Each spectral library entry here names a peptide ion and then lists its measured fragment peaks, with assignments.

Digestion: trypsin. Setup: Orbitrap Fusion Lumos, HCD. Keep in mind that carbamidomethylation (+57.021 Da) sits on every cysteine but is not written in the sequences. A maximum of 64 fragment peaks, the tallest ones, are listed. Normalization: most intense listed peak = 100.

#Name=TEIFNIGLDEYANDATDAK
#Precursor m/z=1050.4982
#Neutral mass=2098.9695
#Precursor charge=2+
120.081 <23%> <imm F>
123.117 <9%>
126.055 <8%>
126.262 <6%>
129.102 <30%> <y1-18>
130.066 <10%>
132.081 <11%>
136.076 <31%> <imm Y>
138.055 <14%>
140.137 <6%>
147.113 <11%> <y1>
152.516 <6%>
159.092 <18%>
168.066 <10%>
169.916 <5%>
175.119 <7%>
178.174 <100%>
178.184 <34%>
181.493 <8%>
184.170 <10%>
185.091 <8%>
187.144 <14%>
190.300 <7%>
197.128 <8%>
200.140 <11%> <y2-18>
203.103 <16%> <a2>
204.087 <16%>
205.645 <7%>
215.141 <10%>
218.151 <12%> <y2>
228.135 <10%>
231.098 <60%> <b2>
244.165 <7%>
245.077 <9%>
261.160 <8%>
262.120 <18%>
333.177 <8%> <y3>
344.182 <17%> <b3>
371.355 <7%>
375.204 <13%> <internal-IFN>
385.272 <12%>
437.178 <8%>
505.263 <27%> <y5>
512.826 <8%>
525.196 <8%>
605.291 <11%> <b5>
616.834 <8%>
734.331 <14%> <y7>
750.536 <14%>
770.026 <9%>
805.370 <19%> <y8>
889.639 <8%>
965.434 <8%>
968.425 <13%> <y9>
1106.083 <9%>
1177.491 <9%>
1183.527 <8%>
1212.493 <16%> <y11>
1228.549 <8%>
1365.555 <9%>
1382.615 <24%> <y13>
1387.356 <8%>
1425.761 <8%>
1495.684 <9%> <y14>
Probability: 0.99

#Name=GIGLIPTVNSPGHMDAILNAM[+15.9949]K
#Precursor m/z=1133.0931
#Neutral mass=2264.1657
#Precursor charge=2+
133.061 <10%>
138.055 <17%>
141.103 <23%>
143.118 <23%> <a2>
169.097 <46%>
171.113 <21%> <b2>
178.176 <10%>
181.097 <9%>
199.108 <10%>
204.087 <11%>
204.098 <25%>
211.181 <10%>
228.135 <85%> <b3>
239.176 <24%>
280.166 <9%>
284.124 <12%>
284.197 <11%> <internal-IGL>
294.149 <13%> <y2>
296.197 <19%>
301.151 <92%> <internal-VNS>
313.224 <100%> <a4>
341.219 <98%> <b4>
365.186 <10%> <y3>
372.167 <10%>
409.281 <10%>
412.220 <11%> <internal-PTVN>
415.231 <10%> <y4-64>
426.308 <32%> <a5>
437.150 <9%>
454.303 <10%> <b5>
479.229 <14%> <y4>
499.252 <11%> <internal-PTVNS>
501.210 <12%>
528.315 <11%> <y5-64>
592.314 <10%> <y5>
629.269 <22%>
722.330 <10%>
742.353 <32%>
790.386 <10%>
811.378 <13%>
829.385 <16%>
874.445 <22%> <y17-64(2+)>
906.447 <18%> <y17(2+)>
910.444 <27%>
928.453 <14%>
958.507 <11%> <y9-64>
999.490 <19%>
1022.500 <9%> <y9>
1036.456 <17%>
1107.492 <18%>
1128.534 <30%>
1220.574 <27%>
1241.617 <15%>
1249.637 <37%> <y12-64>
1313.637 <23%> <y12>
1333.658 <17%>
1336.672 <11%> <y13-64>
1447.706 <10%>
1450.713 <16%> <y14-64>
1514.713 <11%> <y14>
1518.740 <12%>
1730.860 <17%>
1747.882 <63%> <y17-64>
1811.881 <33%> <y17>
Probability: 0.99